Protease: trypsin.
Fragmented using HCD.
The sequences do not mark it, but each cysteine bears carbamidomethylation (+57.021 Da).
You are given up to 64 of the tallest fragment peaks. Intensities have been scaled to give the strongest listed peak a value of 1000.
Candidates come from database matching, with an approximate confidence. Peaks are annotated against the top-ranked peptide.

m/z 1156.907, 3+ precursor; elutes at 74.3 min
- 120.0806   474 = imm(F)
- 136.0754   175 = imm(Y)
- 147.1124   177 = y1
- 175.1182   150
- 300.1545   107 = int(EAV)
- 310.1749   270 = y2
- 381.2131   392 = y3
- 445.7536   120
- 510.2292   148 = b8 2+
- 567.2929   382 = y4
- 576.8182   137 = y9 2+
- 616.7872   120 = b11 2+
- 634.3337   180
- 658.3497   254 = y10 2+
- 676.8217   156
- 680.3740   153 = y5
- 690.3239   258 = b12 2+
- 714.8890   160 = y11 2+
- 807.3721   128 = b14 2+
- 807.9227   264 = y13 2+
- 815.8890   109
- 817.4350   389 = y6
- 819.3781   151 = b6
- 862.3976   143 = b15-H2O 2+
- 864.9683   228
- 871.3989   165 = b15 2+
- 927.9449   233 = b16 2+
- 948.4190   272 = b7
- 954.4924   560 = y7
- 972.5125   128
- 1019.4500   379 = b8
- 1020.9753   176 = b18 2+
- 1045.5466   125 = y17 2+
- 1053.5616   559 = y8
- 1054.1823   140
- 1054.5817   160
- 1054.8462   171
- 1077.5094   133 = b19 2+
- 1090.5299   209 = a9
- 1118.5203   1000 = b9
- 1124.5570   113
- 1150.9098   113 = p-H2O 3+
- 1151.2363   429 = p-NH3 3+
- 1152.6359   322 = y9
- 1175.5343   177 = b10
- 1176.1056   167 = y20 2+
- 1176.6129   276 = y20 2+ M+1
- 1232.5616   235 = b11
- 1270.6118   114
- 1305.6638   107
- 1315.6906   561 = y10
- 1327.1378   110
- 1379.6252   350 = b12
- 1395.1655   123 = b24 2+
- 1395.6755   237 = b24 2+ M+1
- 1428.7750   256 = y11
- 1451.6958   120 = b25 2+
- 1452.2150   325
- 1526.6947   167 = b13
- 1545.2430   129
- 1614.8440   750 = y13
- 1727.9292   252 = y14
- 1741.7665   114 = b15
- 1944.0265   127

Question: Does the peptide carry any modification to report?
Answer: The answer is no.

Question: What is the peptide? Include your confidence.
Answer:
- YRQENQEAVGGFFSQIGELYVVHHLWAYK (99%)